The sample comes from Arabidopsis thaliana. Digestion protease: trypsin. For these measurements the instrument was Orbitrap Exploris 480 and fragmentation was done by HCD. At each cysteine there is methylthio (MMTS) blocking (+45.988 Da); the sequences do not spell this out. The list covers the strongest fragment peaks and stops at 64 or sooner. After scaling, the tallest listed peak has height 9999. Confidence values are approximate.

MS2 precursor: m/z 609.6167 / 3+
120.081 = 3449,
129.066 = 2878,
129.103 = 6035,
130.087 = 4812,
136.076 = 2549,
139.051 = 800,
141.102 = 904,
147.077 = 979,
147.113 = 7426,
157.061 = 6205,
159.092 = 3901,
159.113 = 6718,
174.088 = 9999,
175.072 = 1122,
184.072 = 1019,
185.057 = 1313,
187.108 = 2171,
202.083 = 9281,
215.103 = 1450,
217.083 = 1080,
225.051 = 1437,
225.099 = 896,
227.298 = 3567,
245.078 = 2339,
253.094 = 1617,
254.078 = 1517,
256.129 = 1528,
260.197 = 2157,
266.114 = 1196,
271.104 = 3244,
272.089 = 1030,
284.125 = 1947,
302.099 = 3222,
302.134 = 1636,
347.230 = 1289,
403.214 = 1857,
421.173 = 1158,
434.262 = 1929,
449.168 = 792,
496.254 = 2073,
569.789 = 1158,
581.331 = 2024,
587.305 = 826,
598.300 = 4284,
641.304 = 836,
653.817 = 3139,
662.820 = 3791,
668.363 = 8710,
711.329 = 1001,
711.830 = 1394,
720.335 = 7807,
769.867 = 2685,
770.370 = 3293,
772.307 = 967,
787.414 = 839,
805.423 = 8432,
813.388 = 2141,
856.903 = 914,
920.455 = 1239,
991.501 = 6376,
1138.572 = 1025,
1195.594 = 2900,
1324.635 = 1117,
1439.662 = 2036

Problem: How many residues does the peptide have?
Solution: The peptide is 16 residues long.

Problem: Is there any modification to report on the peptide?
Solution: No.

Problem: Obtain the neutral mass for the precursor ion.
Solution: Evaluating 3 × (m/z − 1.00728) gives 1825.828 Da.

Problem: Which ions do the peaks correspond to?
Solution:
  147.11 y1 +K
  260.20 y2 +L
  347.23 y3 +S
  434.26 y4 +S
  581.33 y5 +F
  668.36 y6 +S
  805.42 y7 +H
  403.21 y7++
  991.50 y8 +W
  496.25 y8++
  1138.57 y9 +F
  569.79 y9++
  1195.59 y10 +G
  598.30 y10++
  1324.64 y11 +E
  662.82 y11++
  1439.66 y12 +D
  720.34 y12++
  769.87 y13++ +V
  813.39 y14++ +S
  856.90 y15++ +S
  202.08 b2 +NS
  129.10 y1-H2O
  130.09 y1-NH3
  787.41 y7-H2O
  653.82 y11-H2O++
  711.33 y12-H2O++
  184.07 b2-H2O
  185.06 b2-NH3
  271.10 b3-H2O
  272.09 b3-NH3
  174.09 a2
  147.08 SS-CO internal
  157.06 SS-H2O internal
  159.11 SV-CO internal
  175.07 SS internal
  187.11 SV internal
  215.10 VD internal
  217.08 DE-CO internal
  225.10 HS internal
  245.08 DE internal
  284.13 SVD-H2O internal
  302.10 DEG internal
  302.13 SVD internal
  449.17 DEGF internal
  120.08 Imm-F
  159.09 Imm-W
  711.83 y12-H2O++ 13C
  770.37 y13++ 13C

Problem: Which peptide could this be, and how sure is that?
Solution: NSSVDEGFWHSFSSLK, probability 0.99

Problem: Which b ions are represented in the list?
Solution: b2.

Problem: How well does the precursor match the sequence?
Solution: Referenced to the computed m/z of 609.6163, the error is +0.6 ppm.

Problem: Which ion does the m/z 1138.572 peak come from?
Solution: The signal at m/z 1138.572 corresponds to y9, namely the last 9 residues (FWHSFSSLK), charge 1+.

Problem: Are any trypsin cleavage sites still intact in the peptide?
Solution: No, none.